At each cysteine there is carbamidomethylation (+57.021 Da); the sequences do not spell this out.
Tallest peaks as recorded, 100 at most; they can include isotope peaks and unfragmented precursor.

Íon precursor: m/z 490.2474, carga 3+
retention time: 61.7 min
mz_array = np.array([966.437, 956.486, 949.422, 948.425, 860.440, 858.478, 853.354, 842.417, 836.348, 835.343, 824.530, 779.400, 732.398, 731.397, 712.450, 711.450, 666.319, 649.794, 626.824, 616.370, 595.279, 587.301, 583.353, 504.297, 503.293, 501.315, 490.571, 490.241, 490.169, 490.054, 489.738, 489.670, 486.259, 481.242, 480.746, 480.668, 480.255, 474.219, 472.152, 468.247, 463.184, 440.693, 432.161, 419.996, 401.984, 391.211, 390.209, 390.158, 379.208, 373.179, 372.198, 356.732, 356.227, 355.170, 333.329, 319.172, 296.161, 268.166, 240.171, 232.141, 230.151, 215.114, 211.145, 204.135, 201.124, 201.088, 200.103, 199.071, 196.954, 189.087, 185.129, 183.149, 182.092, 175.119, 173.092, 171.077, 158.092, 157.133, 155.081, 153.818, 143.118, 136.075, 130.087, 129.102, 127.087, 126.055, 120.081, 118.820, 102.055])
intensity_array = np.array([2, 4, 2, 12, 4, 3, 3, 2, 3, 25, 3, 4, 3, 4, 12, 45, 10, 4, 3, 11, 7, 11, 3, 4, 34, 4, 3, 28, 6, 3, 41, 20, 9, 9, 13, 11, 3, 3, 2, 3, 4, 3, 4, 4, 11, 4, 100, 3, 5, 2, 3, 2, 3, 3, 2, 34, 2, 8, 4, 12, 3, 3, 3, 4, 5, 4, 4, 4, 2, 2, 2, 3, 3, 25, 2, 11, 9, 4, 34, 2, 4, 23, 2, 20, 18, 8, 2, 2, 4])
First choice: ESYTKEDLLASGR, 99%
Mods: none; Calculated mass: 1467.7205 Da; Precursor mass error: -0.1 ppm; Protein: 3-hydroxydecanoyl-[acyl-carrier-protein] dehydratase (fabA, P0A6Q4); Position in protein: 6-18; Neutral mass: 1467.720 Da; Residues the ladder does not order: E1-S2, Y3-K5
Annotated peaks:
| m/z | ion |
|---|---|
| 175.119 | y1 |
| 232.141 | y2 |
| 319.172 | y3 |
| 390.209 | y4 |
| 503.293 | y5 |
| 616.370 | y6 |
| 731.397 | y7 |
| 860.440 | y8 |
| 626.824 | y11²⁺ |
| 853.354 | b7 |
| 966.437 | b8 |
| 158.092 | y1-NH3 |
| 215.114 | y2-NH3 |
| 372.198 | y4-H2O |
| 373.179 | y4-NH3 |
| 486.259 | y5-NH3 |
| 842.417 | y8-H2O |
| 199.071 | b2-H2O |
| 463.184 | b4-H2O |
| 835.343 | b7-H2O |
| 948.425 | b8-H2O |
| 102.055 | a1 |
| 189.087 | a2 |
| 157.133 | LA-CO internal |
| 185.129 | LA internal |
| 230.151 | TK internal |
| 474.219 | TKED internal |
| 136.075 | imm. Y |
| 391.211 | y4 M+1 |
| 504.297 | y5 M+1 |
| 732.398 | y7 M+1 |
| 836.348 | b7-H2O M+1 |
| 949.422 | b8-H2O M+1 |

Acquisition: The study covers Escherichia coli and Bacillus subtilis subsp. subtilis 6051-HGW. Digestion of the proteins employed trypsin. Recorded with HCD fragmentation (instrument: Q Exactive Plus).